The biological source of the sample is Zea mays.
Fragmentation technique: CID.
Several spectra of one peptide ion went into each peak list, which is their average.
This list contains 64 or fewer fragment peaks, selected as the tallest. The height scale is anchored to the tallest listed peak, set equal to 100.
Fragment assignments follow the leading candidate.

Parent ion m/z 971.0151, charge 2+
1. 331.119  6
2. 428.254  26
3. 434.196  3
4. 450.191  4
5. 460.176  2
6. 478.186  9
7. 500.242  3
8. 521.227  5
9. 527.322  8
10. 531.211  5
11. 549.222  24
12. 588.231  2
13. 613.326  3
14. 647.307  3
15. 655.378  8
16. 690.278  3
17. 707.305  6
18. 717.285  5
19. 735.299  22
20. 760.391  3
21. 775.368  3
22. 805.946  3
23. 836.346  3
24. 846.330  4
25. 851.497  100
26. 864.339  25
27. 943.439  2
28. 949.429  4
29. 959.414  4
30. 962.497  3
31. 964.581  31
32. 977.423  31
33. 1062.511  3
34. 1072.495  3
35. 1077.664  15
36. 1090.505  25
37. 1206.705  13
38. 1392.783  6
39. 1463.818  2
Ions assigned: 428.254: y4, 527.322: y5, 655.378: y6, 851.497: y8, 964.581: y9, 1077.664: y10, 1206.705: y11, 1392.783: y12, 1463.818: y13, 805.946: y14++, 331.119: b4, 478.186: b5, 549.222: b6, 735.299: b7, 864.339: b8, 977.423: b9, 1090.505: b10, 460.176: b5-H2O, 531.211: b6-H2O, 717.285: b7-H2O, 846.330: b8-H2O, 959.414: b9-H2O, 1072.495: b10-H2O, 450.191: a5, 521.227: a6, 707.305: a7, 836.346: a8, 949.429: a9, 1062.511: a10, 962.497: parent-NH3++, 500.242: internal AWEI
Suggested sequence: DSGAFAWEIIPVQVPVGR (confidence 0.99)
PTMs: none
Chemical formula: C90H137N23O25
Monoisotopic mass: 1940.0156 Da
Matched intensity: 95%
Bonds covered: 10 of 17
Order not shown by the fragments: D1-A4, P11-V12, P15-R18